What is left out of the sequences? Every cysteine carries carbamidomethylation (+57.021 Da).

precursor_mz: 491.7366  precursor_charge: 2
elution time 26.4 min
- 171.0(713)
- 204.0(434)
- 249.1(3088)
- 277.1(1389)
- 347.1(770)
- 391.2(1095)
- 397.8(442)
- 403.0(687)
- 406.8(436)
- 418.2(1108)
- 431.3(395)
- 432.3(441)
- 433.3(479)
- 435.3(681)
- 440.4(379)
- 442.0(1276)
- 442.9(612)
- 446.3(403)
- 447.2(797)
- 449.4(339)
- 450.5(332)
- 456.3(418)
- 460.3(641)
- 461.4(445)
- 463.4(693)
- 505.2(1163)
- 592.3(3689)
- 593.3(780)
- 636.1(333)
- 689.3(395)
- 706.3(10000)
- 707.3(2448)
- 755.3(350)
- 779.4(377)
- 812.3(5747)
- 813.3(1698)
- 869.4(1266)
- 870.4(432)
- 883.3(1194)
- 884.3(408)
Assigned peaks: 204.0 y2 | 249.1 a2 | 277.1 b2 | 391.2 b3 | 432.3 y4 | 435.3 y7++ | 592.3 y5 | 593.3 y5 iso1 | 689.3 y6-NH3 | 706.3 y6 | 707.3 y6 iso1 | 779.4 b6 | 869.4 y7 | 870.4 y7 iso1
Matches: {"LYNCEVGK": "very high, 99%"}
Mods: only the fixed ones
Molecular formula: C42H67N11O14S
Calculated mass: 981.4590 Da
Backbone bonds with an ion: 5 of 7
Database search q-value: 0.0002
Source protein: Alpha-factor-transporting ATPase (STE6, P12866)
Location: 1103-1110
Residues whose order the peaks leave open: E5-V6, G7-K8

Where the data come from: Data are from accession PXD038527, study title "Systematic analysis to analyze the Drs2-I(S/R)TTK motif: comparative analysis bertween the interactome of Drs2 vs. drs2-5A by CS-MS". Organism: Saccharomyces cerevisiae. Sample conditions: material: cells; treatment: DSSO crosslinking 2.5 mM; extract: GFP-Trap pull-down. enzyme=trypsin. Instrument: LTQ Orbitrap Velos; fragmentation: CID. Fragment tolerance: 0.5 m/z.